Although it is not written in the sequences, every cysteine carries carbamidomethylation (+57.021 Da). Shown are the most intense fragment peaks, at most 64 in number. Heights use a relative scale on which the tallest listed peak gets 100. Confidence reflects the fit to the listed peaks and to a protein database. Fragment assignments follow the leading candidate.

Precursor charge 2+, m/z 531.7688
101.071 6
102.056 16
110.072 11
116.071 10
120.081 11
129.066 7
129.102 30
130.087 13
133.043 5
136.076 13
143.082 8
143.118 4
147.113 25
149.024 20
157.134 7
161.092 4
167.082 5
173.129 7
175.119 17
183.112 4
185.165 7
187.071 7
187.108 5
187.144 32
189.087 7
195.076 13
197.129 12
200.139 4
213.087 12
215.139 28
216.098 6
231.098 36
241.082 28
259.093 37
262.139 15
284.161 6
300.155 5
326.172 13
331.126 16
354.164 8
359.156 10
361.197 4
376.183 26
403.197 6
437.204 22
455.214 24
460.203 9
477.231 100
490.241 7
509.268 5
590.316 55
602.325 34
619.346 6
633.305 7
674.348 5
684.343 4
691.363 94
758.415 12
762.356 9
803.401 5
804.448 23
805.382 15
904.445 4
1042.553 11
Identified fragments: 147.113 = y1+; 262.139 = y2+; 376.183 = y3+; 477.231 = y4+; 590.316 = y5+; 691.363 = y6+; 804.448 = y7+; 259.093 = b2+; 129.102 = y1-H2O+; 130.087 = y1-NH3+; 359.156 = y3-NH3+; 460.203 = y4-NH3+; 241.082 = b2-H2O+; 354.164 = b3-H2O+; 455.214 = b4-H2O+; 102.056 = a1+; 231.098 = a2+; 187.144 = int. IT-CO; 197.129 = int. IT-H2O; 215.139 = int. IT; 216.098 = int. TN; 331.126 = int. TND
Peptide matches:
#1 EEITITNDK | 99%
Formula: C44H75N11O19
Precursor mass error: -1.0 ppm
Matched intensity: 63%
Cleavages seen: 7 of 8
Source protein: Glucose-regulated protein 78, putative (Tb11.02.5450, Q384Q5)
Position in protein: 525-533
Taxon: Trypanosoma brucei
Stretches of unproven order: none

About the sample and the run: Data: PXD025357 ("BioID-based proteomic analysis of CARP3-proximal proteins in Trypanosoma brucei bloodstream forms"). The sample analysed here came from Trypanosoma brucei. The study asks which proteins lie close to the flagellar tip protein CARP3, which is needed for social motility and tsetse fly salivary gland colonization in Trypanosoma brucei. The sample: material: cells; time: bloodstream form. Cleaved with trypsin. The instrument in this experiment was Q Exactive. Fragments with a clear isotope pattern were recalculated as singly charged ions.